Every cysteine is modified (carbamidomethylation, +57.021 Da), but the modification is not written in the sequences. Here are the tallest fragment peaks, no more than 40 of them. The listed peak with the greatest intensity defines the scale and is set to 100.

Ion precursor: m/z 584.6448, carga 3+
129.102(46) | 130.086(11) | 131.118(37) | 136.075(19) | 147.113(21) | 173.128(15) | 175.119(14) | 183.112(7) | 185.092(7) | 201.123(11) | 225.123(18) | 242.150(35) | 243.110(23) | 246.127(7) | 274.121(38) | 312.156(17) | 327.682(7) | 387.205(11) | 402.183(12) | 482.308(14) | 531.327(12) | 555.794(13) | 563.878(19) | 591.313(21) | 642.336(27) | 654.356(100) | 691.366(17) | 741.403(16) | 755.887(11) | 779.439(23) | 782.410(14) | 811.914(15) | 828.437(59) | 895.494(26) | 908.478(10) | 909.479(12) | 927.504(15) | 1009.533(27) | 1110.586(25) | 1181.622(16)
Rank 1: LQESLATTETFKQQK
Estimated confidence: almost certain, 99%
Modified residues: none | Elemental formula: C76H126N20O27 | Share of listed intensity explained: 41% | Protein match: Long-chain fatty acid transport protein 3 (SLC27A3, Q5K4L6) | Position in protein: 624-638 | Taxon: Homo sapiens | Precursor neutral mass: 1750.913 Da
Annotated peaks:
129.102(46) (y1-18) | 130.086(11) (y1-17) | 131.118(37) (none) | 136.075(19) (none) | 147.113(21) (y1) | 173.128(15) (none) | 175.119(14) (none) | 183.112(7) (none) | 185.092(7) (none) | 201.123(11) (none) | 225.123(18) (b2-17) | 242.150(35) (b2) | 243.110(23) (none) | 246.127(7) (none) | 274.121(38) (none) | 312.156(17) (none) | 327.682(7) (none) | 387.205(11) (none) | 402.183(12) (none) | 482.308(14) (none) | 531.327(12) (y4) | 555.794(13) (y9^2) | 563.878(19) (none) | 591.313(21) (y10^2) | 642.336(27) (b6) | 654.356(100) (none) | 691.366(17) (y12^2) | 741.403(16) (none) | 755.887(11) (y13^2) | 779.439(23) (y6) | 782.410(14) (none) | 811.914(15) (none) | 828.437(59) (none) | 895.494(26) (none) | 908.478(10) (y7) | 909.479(12) (y7 M+1) | 927.504(15) (none) | 1009.533(27) (y8) | 1110.586(25) (y9) | 1181.622(16) (y10)
Looks chimeric with: GGQVSVCPLPR [z=2] - y1 (175.119), b3 (243.110), y4 (482.308), y6 (741.403), y7 (828.437), y8 (927.504)

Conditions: Organism of origin: Homo sapiens. The study asks which proteins human primary monocyte-derived macrophages secrete in extracellular vesicles during influenza A virus infection. Vesicles were isolated from macrophage culture supernatants and analysed by LC-MS/MS. Experimental condition: material: extracellular vesicles from monocyte-derived macrophages. Digestion was done with trypsin. Which fragmentation method? HCD.